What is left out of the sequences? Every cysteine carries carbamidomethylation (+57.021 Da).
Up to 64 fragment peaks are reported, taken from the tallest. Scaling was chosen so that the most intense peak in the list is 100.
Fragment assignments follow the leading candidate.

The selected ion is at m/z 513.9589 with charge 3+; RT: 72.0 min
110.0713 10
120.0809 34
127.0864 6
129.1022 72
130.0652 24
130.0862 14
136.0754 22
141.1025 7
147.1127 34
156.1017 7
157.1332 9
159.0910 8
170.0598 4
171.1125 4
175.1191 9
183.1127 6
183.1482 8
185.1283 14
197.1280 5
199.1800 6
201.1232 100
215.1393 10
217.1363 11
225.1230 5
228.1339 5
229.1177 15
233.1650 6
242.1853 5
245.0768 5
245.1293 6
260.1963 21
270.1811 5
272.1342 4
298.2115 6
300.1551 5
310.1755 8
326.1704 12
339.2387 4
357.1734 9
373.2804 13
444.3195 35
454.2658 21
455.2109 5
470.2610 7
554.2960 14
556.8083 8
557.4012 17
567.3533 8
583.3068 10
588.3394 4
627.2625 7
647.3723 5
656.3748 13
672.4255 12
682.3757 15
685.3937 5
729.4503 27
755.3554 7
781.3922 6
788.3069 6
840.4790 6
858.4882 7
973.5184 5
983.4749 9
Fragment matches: y1-H2O 129.10, y1-NH3 130.09, y1 147.11, internal IA-CO 157.13, internal IA 185.13, a2 201.12, b2 229.12, y2-H2O 242.19, internal DE 245.08, y2 260.20, internal IAL 298.21, internal DIA 300.16, internal PLD 326.17, internal IKP 339.24, internal GDIA 357.17, y3 373.28, y4 444.32, b4 454.27, internal PLDE 455.21, y5 557.40, b5 567.35, internal PLDEGD 627.26, y12-H2O²⁺ 647.37, y12²⁺ 656.37, y6 672.43, b6 682.38, y7 729.45, y8-H2O 840.48, y8 858.49, y9 973.52, b9 983.47
ID: DIKPLDEGDIALLK, probability 0.99
Calculated mass: 1538.8556 Da; Bond coverage: 11 of 13; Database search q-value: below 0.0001; From protein: 26S proteasome regulatory subunit 7 (100113655, A0A7M7G840); Observed mass: 1538.855 Da

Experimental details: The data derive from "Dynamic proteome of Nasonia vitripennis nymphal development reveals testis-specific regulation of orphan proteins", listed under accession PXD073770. Source organism: Nasonia vitripennis. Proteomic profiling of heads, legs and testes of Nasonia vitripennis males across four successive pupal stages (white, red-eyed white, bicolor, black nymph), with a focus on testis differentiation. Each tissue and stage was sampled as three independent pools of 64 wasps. Digestion was done with trypsin. What were the spectra measured on? Q Exactive HF.